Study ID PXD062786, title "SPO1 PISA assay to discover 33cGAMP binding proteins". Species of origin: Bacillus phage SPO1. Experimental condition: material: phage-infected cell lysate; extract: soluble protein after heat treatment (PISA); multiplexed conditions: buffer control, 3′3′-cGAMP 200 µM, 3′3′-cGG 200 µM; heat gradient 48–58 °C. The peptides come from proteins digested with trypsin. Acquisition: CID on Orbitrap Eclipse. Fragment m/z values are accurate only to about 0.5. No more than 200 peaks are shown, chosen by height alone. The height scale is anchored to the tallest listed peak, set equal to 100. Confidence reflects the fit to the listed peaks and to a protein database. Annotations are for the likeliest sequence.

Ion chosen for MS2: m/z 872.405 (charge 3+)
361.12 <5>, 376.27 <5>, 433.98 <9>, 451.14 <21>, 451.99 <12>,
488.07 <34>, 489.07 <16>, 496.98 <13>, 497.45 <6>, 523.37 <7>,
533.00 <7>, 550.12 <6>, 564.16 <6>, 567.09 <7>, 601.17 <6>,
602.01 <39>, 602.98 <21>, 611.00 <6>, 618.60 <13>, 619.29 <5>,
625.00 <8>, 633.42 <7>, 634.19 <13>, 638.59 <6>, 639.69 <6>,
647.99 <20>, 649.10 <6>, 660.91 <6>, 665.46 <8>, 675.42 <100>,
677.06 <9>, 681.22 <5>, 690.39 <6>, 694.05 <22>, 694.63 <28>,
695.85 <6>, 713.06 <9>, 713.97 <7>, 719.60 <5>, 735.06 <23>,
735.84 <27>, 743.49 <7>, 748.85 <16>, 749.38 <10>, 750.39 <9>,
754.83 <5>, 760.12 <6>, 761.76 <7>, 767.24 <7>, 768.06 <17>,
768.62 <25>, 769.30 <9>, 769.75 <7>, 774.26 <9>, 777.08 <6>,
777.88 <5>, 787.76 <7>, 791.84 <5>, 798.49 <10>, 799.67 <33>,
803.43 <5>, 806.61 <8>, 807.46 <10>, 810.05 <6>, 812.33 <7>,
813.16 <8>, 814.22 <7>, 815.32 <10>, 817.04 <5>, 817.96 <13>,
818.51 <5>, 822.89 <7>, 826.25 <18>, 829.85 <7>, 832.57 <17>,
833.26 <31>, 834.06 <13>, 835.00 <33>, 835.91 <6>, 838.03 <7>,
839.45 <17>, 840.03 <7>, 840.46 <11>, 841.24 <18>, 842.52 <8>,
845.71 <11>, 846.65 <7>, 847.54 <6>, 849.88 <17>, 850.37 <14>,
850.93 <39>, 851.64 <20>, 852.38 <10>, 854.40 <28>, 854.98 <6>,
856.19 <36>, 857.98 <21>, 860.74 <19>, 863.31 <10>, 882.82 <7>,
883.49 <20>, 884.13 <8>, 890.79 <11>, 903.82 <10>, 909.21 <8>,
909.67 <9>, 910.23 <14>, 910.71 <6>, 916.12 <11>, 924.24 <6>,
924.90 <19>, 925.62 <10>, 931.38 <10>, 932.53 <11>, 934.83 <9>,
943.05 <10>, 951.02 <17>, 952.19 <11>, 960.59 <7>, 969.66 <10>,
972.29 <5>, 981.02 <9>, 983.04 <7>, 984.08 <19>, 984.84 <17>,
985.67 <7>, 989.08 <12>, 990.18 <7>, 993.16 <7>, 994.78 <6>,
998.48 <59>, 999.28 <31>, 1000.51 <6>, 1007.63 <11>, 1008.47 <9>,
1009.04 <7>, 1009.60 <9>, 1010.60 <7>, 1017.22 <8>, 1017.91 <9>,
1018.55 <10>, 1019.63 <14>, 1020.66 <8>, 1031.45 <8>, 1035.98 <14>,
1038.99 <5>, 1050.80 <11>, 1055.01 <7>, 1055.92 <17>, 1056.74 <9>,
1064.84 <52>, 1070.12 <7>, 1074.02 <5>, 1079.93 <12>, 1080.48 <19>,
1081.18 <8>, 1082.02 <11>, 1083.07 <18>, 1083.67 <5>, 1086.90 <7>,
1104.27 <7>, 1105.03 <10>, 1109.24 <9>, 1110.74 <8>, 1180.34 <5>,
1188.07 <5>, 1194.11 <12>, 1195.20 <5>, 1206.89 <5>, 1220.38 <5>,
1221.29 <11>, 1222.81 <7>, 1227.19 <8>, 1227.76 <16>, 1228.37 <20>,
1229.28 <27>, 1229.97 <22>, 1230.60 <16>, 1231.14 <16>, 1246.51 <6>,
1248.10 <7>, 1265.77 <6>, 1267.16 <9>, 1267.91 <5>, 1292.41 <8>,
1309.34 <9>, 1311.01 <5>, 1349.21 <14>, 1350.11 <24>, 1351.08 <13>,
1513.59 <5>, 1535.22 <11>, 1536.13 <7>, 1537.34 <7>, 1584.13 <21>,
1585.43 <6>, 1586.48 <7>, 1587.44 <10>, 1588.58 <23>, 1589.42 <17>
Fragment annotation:
y4: 488.07
y5: 602.01
y6: 749.38
y7: 850.37
b10 2+: 675.42
b12 2+: 833.26
b13 2+: 883.49
b15 2+: 1007.63
b16 2+: 1064.84
b15-H2O 2+: 998.48
y9 or a8: 1080.48
Proposed peptide: [TMTpro]-GLGEM[Oxidation]NADQLWETTM[Oxidation]NPESR (prob. 0.90)
Elemental formula: C102[13C]7H172N28[15N]2O40S2
Matched intensity: 16%
Bonds covered: 6 of 19